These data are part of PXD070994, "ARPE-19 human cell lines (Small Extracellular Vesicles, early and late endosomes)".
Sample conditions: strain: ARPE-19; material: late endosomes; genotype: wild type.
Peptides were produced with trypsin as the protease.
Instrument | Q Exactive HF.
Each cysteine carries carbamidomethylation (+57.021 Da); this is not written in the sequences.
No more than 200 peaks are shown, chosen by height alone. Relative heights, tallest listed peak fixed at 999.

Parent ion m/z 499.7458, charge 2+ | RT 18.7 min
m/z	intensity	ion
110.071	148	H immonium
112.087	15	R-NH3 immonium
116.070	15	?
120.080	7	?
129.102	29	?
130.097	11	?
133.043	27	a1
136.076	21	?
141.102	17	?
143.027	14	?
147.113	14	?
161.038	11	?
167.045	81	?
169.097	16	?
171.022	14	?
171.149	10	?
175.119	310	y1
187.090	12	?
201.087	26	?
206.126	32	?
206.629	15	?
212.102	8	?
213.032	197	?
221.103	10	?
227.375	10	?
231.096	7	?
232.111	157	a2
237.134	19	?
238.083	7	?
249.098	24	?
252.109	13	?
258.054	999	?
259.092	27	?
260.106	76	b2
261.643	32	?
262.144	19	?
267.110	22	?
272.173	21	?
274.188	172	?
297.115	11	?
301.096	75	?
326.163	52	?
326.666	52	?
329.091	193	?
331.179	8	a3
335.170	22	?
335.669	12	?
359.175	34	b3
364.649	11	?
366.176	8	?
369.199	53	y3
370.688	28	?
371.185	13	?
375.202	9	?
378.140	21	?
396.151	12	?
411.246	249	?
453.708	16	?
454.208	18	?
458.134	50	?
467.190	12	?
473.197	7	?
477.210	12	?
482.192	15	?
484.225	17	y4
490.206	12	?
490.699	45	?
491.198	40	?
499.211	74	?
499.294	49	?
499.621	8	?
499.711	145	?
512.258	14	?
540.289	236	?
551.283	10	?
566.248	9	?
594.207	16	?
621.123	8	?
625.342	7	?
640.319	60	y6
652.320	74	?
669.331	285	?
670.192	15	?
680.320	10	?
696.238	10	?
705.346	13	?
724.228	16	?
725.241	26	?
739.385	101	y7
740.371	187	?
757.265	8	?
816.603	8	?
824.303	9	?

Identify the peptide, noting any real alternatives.
* CVVVGN(+0.98)GHR	98%